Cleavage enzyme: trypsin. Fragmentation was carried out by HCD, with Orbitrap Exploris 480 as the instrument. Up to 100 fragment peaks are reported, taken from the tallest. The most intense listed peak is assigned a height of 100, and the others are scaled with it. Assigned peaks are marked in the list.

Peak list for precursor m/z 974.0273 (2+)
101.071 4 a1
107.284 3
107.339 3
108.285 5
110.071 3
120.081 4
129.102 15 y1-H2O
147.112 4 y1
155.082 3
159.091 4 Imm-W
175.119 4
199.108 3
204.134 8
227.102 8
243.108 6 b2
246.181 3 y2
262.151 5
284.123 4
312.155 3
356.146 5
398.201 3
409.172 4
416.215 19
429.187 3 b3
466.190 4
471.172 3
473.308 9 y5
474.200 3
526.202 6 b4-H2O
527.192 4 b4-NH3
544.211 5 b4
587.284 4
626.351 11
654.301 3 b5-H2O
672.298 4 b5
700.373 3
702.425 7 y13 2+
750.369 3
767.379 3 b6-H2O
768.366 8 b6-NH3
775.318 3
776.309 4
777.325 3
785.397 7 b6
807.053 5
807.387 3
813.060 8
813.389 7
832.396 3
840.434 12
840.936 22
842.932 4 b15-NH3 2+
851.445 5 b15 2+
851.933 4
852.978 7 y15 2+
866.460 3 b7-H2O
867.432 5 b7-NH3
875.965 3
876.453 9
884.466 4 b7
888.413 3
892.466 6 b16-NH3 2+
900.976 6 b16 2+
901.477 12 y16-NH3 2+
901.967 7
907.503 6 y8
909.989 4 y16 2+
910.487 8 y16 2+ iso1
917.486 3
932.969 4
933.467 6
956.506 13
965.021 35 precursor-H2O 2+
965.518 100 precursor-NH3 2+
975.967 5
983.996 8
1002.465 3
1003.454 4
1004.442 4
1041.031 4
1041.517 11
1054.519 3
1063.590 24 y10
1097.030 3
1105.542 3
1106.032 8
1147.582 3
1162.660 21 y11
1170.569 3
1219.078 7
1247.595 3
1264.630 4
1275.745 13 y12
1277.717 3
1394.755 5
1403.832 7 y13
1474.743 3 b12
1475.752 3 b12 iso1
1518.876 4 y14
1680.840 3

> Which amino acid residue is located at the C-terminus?
Lysine (K).

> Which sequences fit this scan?
QNWDKIVGVYRDGGLVK
ID confidence: confident, 99%